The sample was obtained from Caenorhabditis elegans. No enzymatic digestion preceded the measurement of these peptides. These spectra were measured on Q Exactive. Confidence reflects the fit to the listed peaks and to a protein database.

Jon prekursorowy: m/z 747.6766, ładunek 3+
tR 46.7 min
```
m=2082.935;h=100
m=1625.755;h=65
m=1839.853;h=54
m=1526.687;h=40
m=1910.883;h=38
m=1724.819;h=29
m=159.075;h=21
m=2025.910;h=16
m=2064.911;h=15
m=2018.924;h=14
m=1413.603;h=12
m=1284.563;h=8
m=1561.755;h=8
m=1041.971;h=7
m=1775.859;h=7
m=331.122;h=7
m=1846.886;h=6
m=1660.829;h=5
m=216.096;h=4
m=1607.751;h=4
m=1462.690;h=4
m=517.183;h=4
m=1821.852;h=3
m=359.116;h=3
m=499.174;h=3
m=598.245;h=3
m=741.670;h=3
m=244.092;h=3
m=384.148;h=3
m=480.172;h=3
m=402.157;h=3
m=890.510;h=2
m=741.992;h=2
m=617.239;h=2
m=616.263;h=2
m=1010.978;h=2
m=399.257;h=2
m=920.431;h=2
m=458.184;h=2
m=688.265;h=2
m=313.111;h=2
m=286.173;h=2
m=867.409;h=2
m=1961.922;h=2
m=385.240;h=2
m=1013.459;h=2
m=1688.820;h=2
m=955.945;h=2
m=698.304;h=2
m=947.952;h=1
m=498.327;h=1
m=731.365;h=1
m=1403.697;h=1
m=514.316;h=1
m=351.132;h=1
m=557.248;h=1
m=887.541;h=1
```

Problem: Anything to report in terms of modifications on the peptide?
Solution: Yes; oxidation on M23.

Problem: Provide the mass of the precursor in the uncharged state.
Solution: From (m/z − 1.00728) × 3 we get 2240.008 Da.

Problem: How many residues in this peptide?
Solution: 23 residues.

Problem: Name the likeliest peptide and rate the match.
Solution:
1. SAGDADVVIEARSGPQAHEGAGM[Oxidation], probability 98%

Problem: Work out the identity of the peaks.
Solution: y4 at 351.132, y5 at 480.172, y7 at 688.265, y13 at 1284.563, y14 at 1413.603, y15 at 1526.687, y16 at 1625.755, y17 at 1724.819, y18 at 1839.853, y18++ at 920.431, y19 at 1910.883, y19++ at 955.945, y20 at 2025.910, y20++ at 1013.459, y21 at 2082.935, y21++ at 1041.971, b2 at 159.075, b3 at 216.096, b4 at 331.122, b5 at 402.157, b6 at 517.183, b21 at 2018.924, y14-H2O++ at 698.304, y15-CH4SO at 1462.690, y16-CH4SO at 1561.755, y17-CH4SO at 1660.829, y18-CH4SO at 1775.859, y18-H2O at 1821.852, y19-CH4SO at 1846.886, y20-CH4SO at 1961.922, y21-H2O at 2064.911, b4-H2O at 313.111, b5-H2O at 384.148, b6-H2O at 499.174, b7-H2O at 598.245, b17-NH3 at 1607.751, precursor-H2O+++ at 741.670, precursor-NH3+++ at 741.992, int. AGD at 244.092, int. GDAD at 359.116

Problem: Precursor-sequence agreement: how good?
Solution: The m/z should be 747.6782 in theory, so the error is -2.1 ppm.

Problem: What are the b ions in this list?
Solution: b2, b3, b4, b5, b6 and b21.